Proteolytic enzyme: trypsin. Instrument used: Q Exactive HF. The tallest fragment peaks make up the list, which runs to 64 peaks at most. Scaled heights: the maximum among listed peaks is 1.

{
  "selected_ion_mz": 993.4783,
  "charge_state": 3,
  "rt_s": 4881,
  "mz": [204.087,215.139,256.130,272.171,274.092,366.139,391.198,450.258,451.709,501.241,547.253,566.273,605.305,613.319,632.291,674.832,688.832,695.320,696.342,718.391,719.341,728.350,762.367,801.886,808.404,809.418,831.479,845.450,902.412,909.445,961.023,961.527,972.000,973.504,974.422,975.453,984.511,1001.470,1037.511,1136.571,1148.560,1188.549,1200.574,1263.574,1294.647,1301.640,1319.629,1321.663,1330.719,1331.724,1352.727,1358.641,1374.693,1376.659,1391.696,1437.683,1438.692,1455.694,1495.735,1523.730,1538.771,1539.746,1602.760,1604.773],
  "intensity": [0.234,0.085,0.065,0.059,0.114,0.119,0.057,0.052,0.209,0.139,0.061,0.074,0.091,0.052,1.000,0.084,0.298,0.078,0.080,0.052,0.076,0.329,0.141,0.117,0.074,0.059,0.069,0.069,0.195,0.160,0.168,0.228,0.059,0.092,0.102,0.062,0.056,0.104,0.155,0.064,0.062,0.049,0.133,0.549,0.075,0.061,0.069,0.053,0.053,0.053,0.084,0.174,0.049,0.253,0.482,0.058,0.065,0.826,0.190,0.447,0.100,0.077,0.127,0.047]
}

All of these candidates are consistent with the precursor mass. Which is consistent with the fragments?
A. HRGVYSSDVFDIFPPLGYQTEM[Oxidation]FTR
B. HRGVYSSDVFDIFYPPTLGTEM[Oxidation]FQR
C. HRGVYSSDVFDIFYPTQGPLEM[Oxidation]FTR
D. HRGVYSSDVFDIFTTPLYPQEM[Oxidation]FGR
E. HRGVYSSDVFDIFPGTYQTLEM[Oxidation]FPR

Pick E, HRGVYSSDVFDIFPGTYQTLEM[Oxidation]FPR.

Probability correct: 99%
Ions assigned: 632.291 b11++, 1455.694 y12, 1263.574 b11, 1391.696 y12-CH4SO, 1523.730 b13, 728.350 y12++, 688.832 b12++, 1376.659 b12, 451.709 b8++, 902.412 b8, 1495.735 a13, 1358.641 y11, 909.445 y7, 1037.511 y8, 762.367 b13++, 501.241 b9++, 1200.574 y9, 1602.760 y13, 801.886 y13++, 1001.470 b9, 1538.771 y13-CH4SO, 973.504 y8-CH4SO, 215.139 int TL, 695.320 y5, 719.341 y12-H2O++, 1294.647 y11-CH4SO, 566.273 y4, 808.404 y6, 845.450 y7-CH4SO, 256.130 int PGT, 1438.692 y12-H2O isotope, 1136.571 y9-CH4SO, 1148.560 b10, 547.253 int PGTYQ, 272.171 y2, 1437.683 y12-H2O, 450.258 b4, 613.319 b5